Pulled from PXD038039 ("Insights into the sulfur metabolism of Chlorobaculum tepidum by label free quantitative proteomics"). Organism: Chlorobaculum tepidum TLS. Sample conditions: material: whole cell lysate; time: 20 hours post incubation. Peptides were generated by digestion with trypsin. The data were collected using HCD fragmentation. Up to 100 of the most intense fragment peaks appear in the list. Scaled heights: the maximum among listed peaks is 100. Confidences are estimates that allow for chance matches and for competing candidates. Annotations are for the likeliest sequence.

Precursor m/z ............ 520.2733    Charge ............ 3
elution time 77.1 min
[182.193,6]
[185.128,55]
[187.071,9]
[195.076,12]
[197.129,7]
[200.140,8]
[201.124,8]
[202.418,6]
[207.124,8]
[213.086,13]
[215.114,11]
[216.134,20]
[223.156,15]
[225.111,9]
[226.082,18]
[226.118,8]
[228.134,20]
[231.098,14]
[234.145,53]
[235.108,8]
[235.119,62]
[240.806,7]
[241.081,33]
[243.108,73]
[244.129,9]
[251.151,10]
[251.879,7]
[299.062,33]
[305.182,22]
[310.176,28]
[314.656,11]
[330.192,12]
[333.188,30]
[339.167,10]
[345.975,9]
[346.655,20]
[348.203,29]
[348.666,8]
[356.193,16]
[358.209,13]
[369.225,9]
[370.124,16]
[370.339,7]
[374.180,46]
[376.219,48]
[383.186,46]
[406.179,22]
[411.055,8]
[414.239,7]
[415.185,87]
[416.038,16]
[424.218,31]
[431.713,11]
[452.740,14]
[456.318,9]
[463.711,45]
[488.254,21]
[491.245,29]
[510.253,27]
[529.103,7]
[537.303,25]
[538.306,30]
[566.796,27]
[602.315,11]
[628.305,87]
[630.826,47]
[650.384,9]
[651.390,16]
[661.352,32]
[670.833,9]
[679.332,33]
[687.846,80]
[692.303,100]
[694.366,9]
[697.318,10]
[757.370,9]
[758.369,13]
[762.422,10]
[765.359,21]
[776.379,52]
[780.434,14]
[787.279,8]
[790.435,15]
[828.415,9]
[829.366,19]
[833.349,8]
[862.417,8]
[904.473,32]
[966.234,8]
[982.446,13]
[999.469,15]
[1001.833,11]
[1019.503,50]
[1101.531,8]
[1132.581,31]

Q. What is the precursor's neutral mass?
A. M = (m/z − 1.00728) × 3 = 1557.798 Da.

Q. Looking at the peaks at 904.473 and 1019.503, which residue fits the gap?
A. Measured gap 115.030 versus residue mass 115.027: a match to aspartate (D).

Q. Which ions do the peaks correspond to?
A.
y2	234.145
y3	305.182
y4	376.219
y5	491.245
y7	661.352
y8	776.379
y9	904.473
y9 2+	452.740
y10	1019.503
y10 2+	510.253
y11	1132.581
y11 2+	566.796
y12 2+	602.315
y13 2+	630.826
y14 2+	687.846
b2	185.128
b4	356.193
y2-H2O	216.134
y4-H2O	358.209
y8-H2O	758.369
y14-NH3 2+	679.332
b4-NH3	339.167
internal NGA	243.108

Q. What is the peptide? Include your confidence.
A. ALNGALDKDGLDAASK (0.99)

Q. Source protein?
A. Cysteine--tRNA ligase (cysS, Q8KAK2), residues 385 to 400.

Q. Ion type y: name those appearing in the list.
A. y2, y3, y4, y5, y7, y8, y9, y10, y11, y12, y13 and y14.

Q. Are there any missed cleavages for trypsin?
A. Missed after K8; count 1.